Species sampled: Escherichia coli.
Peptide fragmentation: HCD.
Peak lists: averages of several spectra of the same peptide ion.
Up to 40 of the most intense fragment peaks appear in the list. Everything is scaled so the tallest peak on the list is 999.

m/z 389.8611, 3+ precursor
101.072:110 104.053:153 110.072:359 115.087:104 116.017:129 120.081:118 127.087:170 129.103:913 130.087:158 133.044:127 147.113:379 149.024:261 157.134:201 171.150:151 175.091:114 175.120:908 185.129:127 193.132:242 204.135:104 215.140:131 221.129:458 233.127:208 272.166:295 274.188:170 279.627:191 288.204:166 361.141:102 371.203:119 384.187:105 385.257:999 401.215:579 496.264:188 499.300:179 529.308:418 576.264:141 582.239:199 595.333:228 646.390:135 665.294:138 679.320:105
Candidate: HKDC(+57.02)QNPLR, almost certain, 98%
Modifications: carbamidomethylation on C4
Monoisotopic mass: 1166.5615 Da
Intensity explained: 32%
Backbone bonds with an ion: 4 of 8
Taxon: Escherichia coli
Residues the ladder does not order: H1-Q5
Fragment assignments:
101.072 110 immonium Q
104.053 153 ?
110.072 359 immonium H
115.087 104 ?
116.017 129 ?
120.081 118 ?
127.087 170 ?
129.103 913 ?
130.087 158 ?
133.044 127 immonium C(cam)
147.113 379 ?
149.024 261 ?
157.134 201 ?
171.150 151 ?
175.091 114 ?
175.120 908 y1
185.129 127 ?
193.132 242 y3++
204.135 104 ?
215.140 131 ?
221.129 458 ?
233.127 208 ?
272.166 295 ?
274.188 170 ?
279.627 191 ?
288.204 166 y2
361.141 102 ?
371.203 119 ?
384.187 105 precursor-NH3+++
385.257 999 y3
401.215 579 ?
496.264 188 ?
499.300 179 y4
529.308 418 ?
576.264 141 ?
582.239 199 ?
595.333 228 ?
646.390 135 ?
665.294 138 ?
679.320 105 ?